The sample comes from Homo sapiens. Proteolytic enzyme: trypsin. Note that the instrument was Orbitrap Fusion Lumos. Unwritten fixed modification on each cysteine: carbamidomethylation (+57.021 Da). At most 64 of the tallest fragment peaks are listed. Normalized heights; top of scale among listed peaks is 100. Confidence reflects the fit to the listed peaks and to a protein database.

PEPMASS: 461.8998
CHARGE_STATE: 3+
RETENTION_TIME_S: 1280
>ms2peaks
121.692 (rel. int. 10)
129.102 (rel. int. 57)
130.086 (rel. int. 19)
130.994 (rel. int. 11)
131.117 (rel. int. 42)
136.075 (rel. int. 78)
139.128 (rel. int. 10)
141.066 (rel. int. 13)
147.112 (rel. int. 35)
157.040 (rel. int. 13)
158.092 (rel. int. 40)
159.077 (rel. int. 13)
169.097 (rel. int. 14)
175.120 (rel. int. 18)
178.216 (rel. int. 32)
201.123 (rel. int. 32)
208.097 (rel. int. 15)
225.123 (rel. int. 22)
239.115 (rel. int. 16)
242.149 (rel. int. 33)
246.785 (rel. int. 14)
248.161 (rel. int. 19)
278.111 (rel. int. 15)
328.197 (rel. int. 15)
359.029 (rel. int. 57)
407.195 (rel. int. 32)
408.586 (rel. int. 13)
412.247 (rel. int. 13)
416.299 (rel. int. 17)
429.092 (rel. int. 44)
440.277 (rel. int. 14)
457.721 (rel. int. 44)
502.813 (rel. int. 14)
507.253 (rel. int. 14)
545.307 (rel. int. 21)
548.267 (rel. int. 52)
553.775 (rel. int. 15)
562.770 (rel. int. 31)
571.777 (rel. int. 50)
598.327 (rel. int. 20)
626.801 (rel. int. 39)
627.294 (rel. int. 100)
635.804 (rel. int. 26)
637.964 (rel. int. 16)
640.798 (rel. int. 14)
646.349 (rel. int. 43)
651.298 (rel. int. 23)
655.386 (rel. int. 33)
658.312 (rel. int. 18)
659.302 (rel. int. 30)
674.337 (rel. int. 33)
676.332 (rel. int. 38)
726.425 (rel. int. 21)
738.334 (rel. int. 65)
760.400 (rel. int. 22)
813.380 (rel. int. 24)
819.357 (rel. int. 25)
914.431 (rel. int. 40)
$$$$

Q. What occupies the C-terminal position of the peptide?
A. Lysine, i.e. K.

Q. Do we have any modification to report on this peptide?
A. None.

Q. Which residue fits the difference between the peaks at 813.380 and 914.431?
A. Subtraction gives 101.051, which matches the residue mass of threonine (T) (101.048).

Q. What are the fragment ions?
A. 129.10 -> y1-H2O, 130.09 -> y1-NH3, 147.11 -> y1, 201.12 -> VT internal, 225.12 -> b2-NH3, 239.12 -> TH internal, 242.15 -> b2, 248.16 -> y2, 407.20 -> y7(2+), 457.72 -> y8(2+), 507.25 -> y9(2+), 548.27 -> y5, 562.77 -> y10-H2O(2+), 571.78 -> y10(2+), 626.80 -> y11-H2O(2+), 627.29 -> y11-NH3(2+), 635.80 -> y11(2+), 658.31 -> y6-H2O, 659.30 -> y6-NH3, 676.33 -> y6, 813.38 -> y7, 914.43 -> y8

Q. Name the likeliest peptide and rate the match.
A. LQEVTHQGENTK 0.99

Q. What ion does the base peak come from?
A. The signal at m/z 627.294 is annotated y11-NH3(2+): the last 11 residues (QEVTHQGENTK), charge 2+ after loss of ammonia.